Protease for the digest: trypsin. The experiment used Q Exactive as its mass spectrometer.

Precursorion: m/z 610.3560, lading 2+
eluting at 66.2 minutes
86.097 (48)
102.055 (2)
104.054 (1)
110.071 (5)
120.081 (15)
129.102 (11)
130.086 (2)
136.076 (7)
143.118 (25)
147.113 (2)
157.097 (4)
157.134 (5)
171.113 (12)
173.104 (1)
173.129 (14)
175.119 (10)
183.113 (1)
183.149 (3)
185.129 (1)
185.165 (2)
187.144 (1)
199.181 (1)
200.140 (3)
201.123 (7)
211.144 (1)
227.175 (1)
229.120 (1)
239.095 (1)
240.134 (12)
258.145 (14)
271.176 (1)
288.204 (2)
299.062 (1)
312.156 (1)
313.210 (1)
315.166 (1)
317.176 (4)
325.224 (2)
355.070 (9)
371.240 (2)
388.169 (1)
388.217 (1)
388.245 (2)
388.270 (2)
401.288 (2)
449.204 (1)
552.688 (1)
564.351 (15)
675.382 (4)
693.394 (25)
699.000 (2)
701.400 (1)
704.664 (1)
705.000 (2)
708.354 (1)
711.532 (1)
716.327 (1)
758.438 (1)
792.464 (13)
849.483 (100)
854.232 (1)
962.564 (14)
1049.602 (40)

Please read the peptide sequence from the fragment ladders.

Precursor record: m/z 610.3560 | charge 2+ | neutral mass 1218.697 Da.

Reading from the C-terminal end, the y series starts at water plus a proton (19.018):
y1 175.119: +156.101 = R
y2 288.204: +113.085 = L/I
y3 401.288: +113.084 = L/I
y4 564.351: +163.063 = Y
y5 693.394: +129.043 = E
y6 792.464: +99.070 = V
y7 849.483: +57.019 = G
y8 962.564: +113.081 = L/I
y9 1049.602: +87.038 = S
Last y ion to whole peptide (MH+): 170.10 = a gap consistent with A + V, or G + L/I

b series from the N-terminal end, starting value H+ (1.007):
b2 171.113: +170.106 = a gap consistent with A + V, or G + L/I
b3 258.145: +87.032 = S

The steps fix [gap 170.106]SLGVEYLLR, where a mass stands for residues that they leave open. Read L as L or I.

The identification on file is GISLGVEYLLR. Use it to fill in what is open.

170.106 Da is GI, whose residues add up to 170.106.
Calculated mass 1218.697 Da; observed 1218.697 Da.

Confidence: secure, 99%
Peak identities: y1 (175.12); y2 (288.20); y3 (401.29); y4 (564.35); y5 (693.39); y6 (792.46); y7 (849.48); y8 (962.56); y9 (1049.60); b2 (171.11); b3 (258.15); y2-NH3 (271.18); y5-H2O (675.38); b3-H2O (240.13); a2 (143.12); int(GV-CO) (129.10); int(GV) (157.10); int(IS-CO) (173.13); int(IS-H2O) (183.11); int(LL-CO) (199.18); int(IS) (201.12); int(LL) (227.18); int(VE) (229.12); int(GVEY) (449.20); immonium L/I (86.10); immonium E (102.06); immonium Y (136.08)